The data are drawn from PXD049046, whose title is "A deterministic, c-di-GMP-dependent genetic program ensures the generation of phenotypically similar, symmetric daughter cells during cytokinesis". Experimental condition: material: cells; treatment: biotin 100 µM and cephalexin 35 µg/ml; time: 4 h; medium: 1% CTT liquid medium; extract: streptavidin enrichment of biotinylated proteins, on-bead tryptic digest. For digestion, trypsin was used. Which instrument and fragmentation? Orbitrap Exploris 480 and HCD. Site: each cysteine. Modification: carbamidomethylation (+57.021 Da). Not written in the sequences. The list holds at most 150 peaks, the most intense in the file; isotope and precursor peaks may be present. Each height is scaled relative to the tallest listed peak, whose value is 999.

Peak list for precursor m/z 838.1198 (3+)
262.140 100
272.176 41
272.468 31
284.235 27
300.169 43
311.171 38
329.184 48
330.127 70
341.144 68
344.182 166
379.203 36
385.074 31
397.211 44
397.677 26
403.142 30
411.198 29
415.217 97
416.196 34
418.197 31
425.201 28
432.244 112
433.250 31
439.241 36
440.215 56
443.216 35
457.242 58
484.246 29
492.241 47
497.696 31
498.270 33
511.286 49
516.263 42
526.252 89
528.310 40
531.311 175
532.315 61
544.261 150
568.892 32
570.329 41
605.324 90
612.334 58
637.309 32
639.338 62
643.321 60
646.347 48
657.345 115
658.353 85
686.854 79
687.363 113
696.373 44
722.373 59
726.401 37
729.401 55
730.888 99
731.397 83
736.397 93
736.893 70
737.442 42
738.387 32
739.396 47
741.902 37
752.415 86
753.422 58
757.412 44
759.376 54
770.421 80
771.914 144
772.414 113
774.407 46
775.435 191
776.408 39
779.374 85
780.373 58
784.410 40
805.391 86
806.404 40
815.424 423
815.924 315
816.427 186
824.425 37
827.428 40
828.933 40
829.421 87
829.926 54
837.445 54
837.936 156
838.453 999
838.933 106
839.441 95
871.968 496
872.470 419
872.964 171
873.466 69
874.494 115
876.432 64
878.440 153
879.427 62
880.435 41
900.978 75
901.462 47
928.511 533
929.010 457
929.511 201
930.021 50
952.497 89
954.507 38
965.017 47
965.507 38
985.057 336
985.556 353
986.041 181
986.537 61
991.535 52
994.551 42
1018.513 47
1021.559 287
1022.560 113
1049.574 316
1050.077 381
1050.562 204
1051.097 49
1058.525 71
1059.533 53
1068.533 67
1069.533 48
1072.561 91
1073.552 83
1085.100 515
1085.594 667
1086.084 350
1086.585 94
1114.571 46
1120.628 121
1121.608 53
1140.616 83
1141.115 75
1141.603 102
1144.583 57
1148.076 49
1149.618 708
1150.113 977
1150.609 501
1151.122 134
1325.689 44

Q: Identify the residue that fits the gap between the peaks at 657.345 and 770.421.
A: The observed gap, 113.076, agrees with the residue mass of leucine or isoleucine (L/I), 113.084.

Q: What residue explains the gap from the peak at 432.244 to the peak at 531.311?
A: Gap: 99.067 | Match: valine (V) | Residue mass: 99.068

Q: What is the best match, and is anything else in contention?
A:
  TLEAEILLSAVGRSPVTEDVGLDK (confident)

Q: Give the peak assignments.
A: 1150.113 y22^2+i, 1149.618 y22^2, 1085.594 y21^2+i, 928.511 y18^2, 1085.100 y21^2, 1150.609 y22^2+2i, 871.968 y17^2, 929.010 y18^2+i, 815.424 y16^2, 872.470 y17^2+i, 1050.077 y20^2+i, 985.556 y19^2+i, 985.057 y19^2, 1049.574 y20^2, 815.924 y16^2+i, 929.511 y18^2+2i, 816.427 y16^2+2i, 531.311 y5, 872.964 y17^2+2i, 344.182 b3, 544.261 b5, 771.914 y15^2, 657.345 b6, 772.414 y15^2+i, 432.244 y4, 262.140 y2, 415.217 b4, 736.397 y14^2, 1072.561 y10, 526.252 b5-H2O, 752.415 b7-H2O, 658.353 b6+i, 1140.616 y22-H2O^2, 770.421 b7, 686.854 y13^2, 1141.115 y22-H2O^2+i, 736.893 y14^2+i, 330.127 int(EAE), 873.466 y17^2+3i, 876.432 y8, 639.338 b6-H2O, 532.315 y5+i, 753.422 b7-H2O+i, 991.535 b19^2, 930.021 y18^2+3i, 646.347 y6, 397.211 b4-H2O, 516.263 a5, 443.216 int(LEAE), 433.250 y4+i

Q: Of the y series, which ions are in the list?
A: y2, y4, y5, y6, y8, y10, y13, y14, y15, y16, y17, y18, y19, y20, y21 and y22.

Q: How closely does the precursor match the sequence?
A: The error is -2.2 ppm relative to the theoretical m/z of 838.1217.